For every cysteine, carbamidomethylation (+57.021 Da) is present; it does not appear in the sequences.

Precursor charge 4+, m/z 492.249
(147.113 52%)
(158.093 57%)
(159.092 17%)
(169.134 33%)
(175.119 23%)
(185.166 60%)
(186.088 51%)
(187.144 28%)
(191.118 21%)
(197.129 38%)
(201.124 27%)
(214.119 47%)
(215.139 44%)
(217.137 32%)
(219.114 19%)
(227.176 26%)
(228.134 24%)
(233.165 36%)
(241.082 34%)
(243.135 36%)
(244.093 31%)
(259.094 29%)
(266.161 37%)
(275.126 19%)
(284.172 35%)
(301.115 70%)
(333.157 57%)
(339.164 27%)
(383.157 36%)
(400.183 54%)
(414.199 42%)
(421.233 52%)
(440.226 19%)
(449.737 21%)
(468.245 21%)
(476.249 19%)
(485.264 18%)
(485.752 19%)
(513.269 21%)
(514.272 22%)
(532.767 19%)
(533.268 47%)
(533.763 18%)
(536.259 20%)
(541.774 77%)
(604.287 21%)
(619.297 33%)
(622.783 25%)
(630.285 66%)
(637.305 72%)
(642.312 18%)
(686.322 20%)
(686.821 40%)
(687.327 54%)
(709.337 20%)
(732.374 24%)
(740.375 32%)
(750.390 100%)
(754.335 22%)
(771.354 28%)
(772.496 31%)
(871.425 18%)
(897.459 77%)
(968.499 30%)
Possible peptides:
- VNEGLEEINAFLTDHHK | 99%
Bonds covered: 14 of 16
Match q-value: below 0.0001
Organism: Mus musculus
Measured neutral mass: 1964.967 Da
Residues whose order the peaks leave open: V1-N2, E3-G4
Annotated peaks:
147.113 → y1
214.119 → b2
266.161 → y2-H2O
284.172 → y2
301.115 → int NEG
333.157 → int NAF
383.157 → b4-NH3
400.183 → b4
414.199 → int NEGL
421.233 → y3
440.226 → y7-H2O(2+)
485.264 → int LEEI
513.269 → b5
532.767 → y9-H2O(2+)
536.259 → y4
541.774 → y9(2+)
619.297 → y5-H2O
637.305 → y5
642.312 → b6
732.374 → y6-H2O
750.390 → y6
754.335 → b7-NH3
771.354 → b7
897.459 → y7
968.499 → y8

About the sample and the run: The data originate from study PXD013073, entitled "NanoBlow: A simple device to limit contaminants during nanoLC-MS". The sample was sourced from Mus musculus. The digesting enzyme was trypsin. Instrument: Q Exactive (fragmentation by HCD).